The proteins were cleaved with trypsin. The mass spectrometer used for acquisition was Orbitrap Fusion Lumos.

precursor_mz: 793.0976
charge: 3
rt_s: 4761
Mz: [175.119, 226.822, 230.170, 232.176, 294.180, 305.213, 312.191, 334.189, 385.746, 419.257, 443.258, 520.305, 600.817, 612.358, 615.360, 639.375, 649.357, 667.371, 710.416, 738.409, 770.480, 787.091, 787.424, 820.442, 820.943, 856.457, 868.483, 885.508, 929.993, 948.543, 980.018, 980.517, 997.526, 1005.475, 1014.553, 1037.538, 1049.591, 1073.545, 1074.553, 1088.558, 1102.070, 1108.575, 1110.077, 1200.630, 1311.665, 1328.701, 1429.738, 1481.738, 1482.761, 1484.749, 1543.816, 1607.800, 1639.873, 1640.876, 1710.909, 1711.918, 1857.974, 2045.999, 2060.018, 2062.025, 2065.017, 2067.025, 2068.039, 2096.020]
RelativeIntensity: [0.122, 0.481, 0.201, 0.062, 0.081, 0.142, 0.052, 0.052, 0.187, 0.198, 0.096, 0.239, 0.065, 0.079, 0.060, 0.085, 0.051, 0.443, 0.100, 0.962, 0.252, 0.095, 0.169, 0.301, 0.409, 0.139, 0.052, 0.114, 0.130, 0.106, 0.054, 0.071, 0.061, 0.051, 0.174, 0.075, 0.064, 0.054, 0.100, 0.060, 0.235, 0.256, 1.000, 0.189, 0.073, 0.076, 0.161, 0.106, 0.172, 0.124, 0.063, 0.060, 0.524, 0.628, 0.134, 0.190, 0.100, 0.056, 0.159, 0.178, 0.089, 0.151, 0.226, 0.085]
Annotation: 175.119 is y1 | 294.180 is int(PLT-H2O) | 305.213 is cleaved tag | 312.191 is int(PLT) | 385.746 is y3(2+) | 419.257 is b1 | 443.258 is y4(2+) | 520.305 is b2 | 600.817 is y6(2+) | 639.375 is a3 | 649.357 is b3-H2O | 667.371 is b3 | 710.416 is a4 | 738.409 is b4 | 770.480 is y3 | 787.091 is prec-H2O(3+) | 787.424 is prec-NH3(3+) | 820.442 is y10(2+) | 820.943 is y10(2+) 13C | 868.483 is y4-NH3 | 885.508 is y4 | 948.543 is b6 | 980.018 is y13(2+) | 980.517 is y13(2+) 13C | 997.526 is y5-NH3 | 1014.553 is y5 | 1049.591 is b7 | 1200.630 is y6 | 1311.665 is y7-NH3 | 1328.701 is y7 | 1429.738 is y8 | 1607.800 is b11 | 1639.873 is y10 | 1640.876 is y10 13C | 1710.909 is y11 | 1711.918 is y11 13C | 1857.974 is y12
Rank 1: [TMTpro]-NTFAPLTQWEDK[TMTpro]YR (secure)
PTMs: a TMTpro tag on the N-terminus and a TMTpro tag on K12; Calculated monoisotopic mass: 2376.2723 Da; Error: -0.6 ppm; Explained intensity: 61%; Residues whose order the peaks leave open: P5-L6, K12-Y13